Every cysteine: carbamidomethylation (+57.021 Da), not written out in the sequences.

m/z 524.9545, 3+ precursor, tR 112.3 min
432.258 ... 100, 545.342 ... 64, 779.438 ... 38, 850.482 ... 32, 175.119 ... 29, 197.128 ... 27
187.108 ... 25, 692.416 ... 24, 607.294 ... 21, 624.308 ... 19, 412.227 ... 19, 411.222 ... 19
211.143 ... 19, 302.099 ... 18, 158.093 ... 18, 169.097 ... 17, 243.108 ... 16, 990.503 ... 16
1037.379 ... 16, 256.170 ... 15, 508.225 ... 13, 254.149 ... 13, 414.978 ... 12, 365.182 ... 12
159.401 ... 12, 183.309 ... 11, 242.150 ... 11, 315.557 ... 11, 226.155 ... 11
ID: AGNPGVGAVASFIGTVR
Reliability: 0.99
Mods: none; Theoretical neutral mass: 1571.8420 Da; Mass error: -0.2 ppm; Backbone bonds with an ion: 8 of 16; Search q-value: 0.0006; Precursor neutral mass: 1571.842 Da; Residues whose order the peaks leave open: A1-N3, P4-A8, G14-V16
Peak labels: y1 = 175.12 | y4 = 432.26 | y5 = 545.34 | y6 = 692.42 | y7 = 779.44 | y8 = 850.48 | b3 = 243.11 | b8 = 624.31 | y1-17 = 158.09 | b8-17 = 607.29 | int AVA = 242.15 | int PGV = 254.15

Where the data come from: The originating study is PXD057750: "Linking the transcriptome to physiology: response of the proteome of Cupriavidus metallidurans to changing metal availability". Biological source: Cupriavidus metallidurans CH34. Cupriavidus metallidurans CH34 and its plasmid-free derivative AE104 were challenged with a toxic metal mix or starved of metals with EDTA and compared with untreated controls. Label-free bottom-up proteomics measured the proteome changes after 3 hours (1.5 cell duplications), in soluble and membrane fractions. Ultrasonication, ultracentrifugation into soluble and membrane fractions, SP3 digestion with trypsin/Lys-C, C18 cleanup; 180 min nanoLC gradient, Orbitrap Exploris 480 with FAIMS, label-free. Sample conditions: medium: Tris-buffered mineral salt medium with sodium gluconate. The enzyme used for digestion was trypsin. The mass spectrometer used was Orbitrap Exploris 480, with HCD as the fragmentation method.